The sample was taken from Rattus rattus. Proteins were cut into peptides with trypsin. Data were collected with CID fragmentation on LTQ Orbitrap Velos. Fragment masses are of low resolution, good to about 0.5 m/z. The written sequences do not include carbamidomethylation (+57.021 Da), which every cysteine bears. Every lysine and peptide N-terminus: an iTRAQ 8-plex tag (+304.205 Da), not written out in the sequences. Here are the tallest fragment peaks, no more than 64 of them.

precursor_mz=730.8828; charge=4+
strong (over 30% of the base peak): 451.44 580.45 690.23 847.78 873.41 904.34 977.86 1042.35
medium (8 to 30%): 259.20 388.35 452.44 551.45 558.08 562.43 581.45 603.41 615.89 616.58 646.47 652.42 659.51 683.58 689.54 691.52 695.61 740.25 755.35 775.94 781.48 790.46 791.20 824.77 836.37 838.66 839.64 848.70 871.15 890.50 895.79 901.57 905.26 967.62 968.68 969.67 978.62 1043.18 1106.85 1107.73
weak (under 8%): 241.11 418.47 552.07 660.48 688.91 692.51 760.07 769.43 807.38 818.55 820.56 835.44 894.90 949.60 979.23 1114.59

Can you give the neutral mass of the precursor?
Taking the proton mass 1.00728 off the m/z and then multiplying by 4 gives 2919.502 Da.

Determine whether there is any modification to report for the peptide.
Yes, it carries oxidation on M14.

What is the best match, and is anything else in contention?
  LLEDRVAEFTTNLM[+15.9949]EEEEK (confidence 99%)

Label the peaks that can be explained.
b1 at 418.47, y1 at 451.44, y1 isotope at 452.44, b7^2+ at 551.45, y6^2+ at 558.08, y2-H2O at 562.43, y2 at 580.45, y2 isotope at 581.45, b8^2+ at 615.89, b9^2+ at 689.54, y3-H2O at 691.52, b10^2+ at 740.25, b11^2+ at 790.46, y4-H2O at 820.56, y18^3+ at 835.44, y4 or b12-H2O^2+ at 838.66, b12^2+ at 847.78, y12-H2O^2+ at 901.57, b13^2+ at 904.34, y5-H2O at 949.60, y5 at 967.62, y5 isotope at 968.68, b14^2+ at 977.86, b15^2+ at 1042.35, b16^2+ at 1106.85, y6 at 1114.59